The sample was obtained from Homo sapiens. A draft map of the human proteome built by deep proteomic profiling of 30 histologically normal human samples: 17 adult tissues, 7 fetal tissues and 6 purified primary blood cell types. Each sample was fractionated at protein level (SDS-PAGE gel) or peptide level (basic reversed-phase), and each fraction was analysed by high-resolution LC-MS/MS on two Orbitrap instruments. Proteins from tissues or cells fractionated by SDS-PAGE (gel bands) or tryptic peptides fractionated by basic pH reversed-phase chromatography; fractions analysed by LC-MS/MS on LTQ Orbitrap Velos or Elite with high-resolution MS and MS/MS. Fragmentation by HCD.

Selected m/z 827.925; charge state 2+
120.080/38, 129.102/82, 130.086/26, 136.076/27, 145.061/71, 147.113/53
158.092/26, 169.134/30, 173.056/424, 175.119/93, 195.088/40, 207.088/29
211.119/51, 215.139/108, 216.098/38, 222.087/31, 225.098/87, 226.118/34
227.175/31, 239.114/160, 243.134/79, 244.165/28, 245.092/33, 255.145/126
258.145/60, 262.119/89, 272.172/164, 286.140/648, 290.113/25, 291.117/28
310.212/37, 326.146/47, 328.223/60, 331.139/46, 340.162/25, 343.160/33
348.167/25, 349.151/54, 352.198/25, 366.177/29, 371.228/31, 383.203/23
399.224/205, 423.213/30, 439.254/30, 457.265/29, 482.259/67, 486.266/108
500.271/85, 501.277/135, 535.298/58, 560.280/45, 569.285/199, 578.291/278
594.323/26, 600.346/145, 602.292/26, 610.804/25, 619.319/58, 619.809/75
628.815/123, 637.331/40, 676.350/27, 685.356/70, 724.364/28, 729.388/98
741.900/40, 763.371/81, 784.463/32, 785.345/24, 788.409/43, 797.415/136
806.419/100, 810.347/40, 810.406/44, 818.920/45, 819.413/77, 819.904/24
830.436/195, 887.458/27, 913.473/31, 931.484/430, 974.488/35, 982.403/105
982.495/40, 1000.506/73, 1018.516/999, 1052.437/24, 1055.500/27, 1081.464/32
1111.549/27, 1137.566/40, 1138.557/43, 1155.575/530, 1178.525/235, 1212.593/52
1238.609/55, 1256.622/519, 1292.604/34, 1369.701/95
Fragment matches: 145.061 a1, 158.092 y1-NH3, 173.056 b1, 175.119 y1, 207.088 internal HS-H2O, 211.119 internal TH-CO, 215.139 internal LT, 225.098 internal HS, 226.118 internal QP, 227.175 internal LL, 239.114 internal TH, 255.145 y2-NH3, 258.145 a2, 272.172 y2, 286.140 b2, 310.212 internal LLT-H2O, 326.146 internal THS, 328.223 internal LLT, 352.198 internal LTH, 371.228 a3, 383.203 y3-NH3, 399.224 b3, 482.259 b4-H2O, 500.271 b4, 501.277 y4, 569.285 y10-H2O(2+), 578.291 y10(2+), 600.346 y5, 619.319 b5-H2O, 619.809 y11-H2O(2+), 628.815 y11(2+), 637.331 b5, 676.350 y12-H2O(2+), 685.356 y12(2+), 724.364 b6, 729.388 y6, 741.900 y13(2+), 818.920 parent-H2O(2+), 819.413 parent-NH3(2+), 830.436 y7, 913.473 y8-H2O, 931.484 y8, 1000.506 y9-H2O, 1018.516 y9, 1055.500 b9, 1137.566 y10-H2O, 1138.557 y10-NH3, 1155.575 y10, 1238.609 y11-H2O, 1256.622 y11, 1369.701 y12
Putative peptide: [+43.0058]-ELLTHSTTEVTQPR
Posterior probability: 99%
Modifications: carbamylation on the N-terminus
From protein: General transcription factor II-I (GTF2I, P78347)
Location: 542-555
Protein's organism: Homo sapiens
Residues the ladder does not order: T11-Q12
Apparently also in the isolation window: FNSQPVGDC[+57.0215]DFNVR, charge 2, m/z 827.87; its peaks: 262.119 b2, 349.151 b3, 535.298 y4, 982.403 y8, 1178.525 y10